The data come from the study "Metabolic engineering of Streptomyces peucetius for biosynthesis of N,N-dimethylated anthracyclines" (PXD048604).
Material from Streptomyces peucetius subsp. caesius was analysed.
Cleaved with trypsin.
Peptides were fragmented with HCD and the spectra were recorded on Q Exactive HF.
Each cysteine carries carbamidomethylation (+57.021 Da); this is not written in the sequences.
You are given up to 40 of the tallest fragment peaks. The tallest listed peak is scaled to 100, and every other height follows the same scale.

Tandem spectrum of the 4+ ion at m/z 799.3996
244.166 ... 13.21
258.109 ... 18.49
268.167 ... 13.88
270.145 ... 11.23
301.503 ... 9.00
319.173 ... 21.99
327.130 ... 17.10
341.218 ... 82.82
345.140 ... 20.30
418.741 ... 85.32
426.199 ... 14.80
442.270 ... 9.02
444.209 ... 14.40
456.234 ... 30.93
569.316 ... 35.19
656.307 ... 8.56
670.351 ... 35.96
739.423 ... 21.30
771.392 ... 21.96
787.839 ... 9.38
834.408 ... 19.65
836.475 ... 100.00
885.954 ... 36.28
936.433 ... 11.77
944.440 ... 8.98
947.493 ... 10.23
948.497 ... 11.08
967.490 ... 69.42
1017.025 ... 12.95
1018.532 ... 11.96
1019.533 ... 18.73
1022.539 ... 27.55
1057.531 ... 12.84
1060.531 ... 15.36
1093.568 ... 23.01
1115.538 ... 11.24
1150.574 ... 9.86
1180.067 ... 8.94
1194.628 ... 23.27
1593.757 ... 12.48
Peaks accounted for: 319.173 y3, 456.234 y4, 569.316 y5, 739.423 y7, 836.475 y8, 418.741 y8++, 1022.539 y10, 1093.568 y11, 1194.628 y12, 656.307 b6, 944.440 b19++, 1115.538 b23++, 1180.067 b24++, 948.497 y9-NH3, 258.109 int(AGE), 268.167 int(PGI)
Candidate: LVGCEPAGHGIETGEHAATLTAGEPGILHGSR
Reliability: highly likely, 90%
PTMs: only the fixed ones | Formula: C135H216N42O46S | Theoretical neutral mass: 3193.5575 Da | Mass error: +3.7 ppm | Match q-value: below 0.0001 | Species: Streptomyces peucetius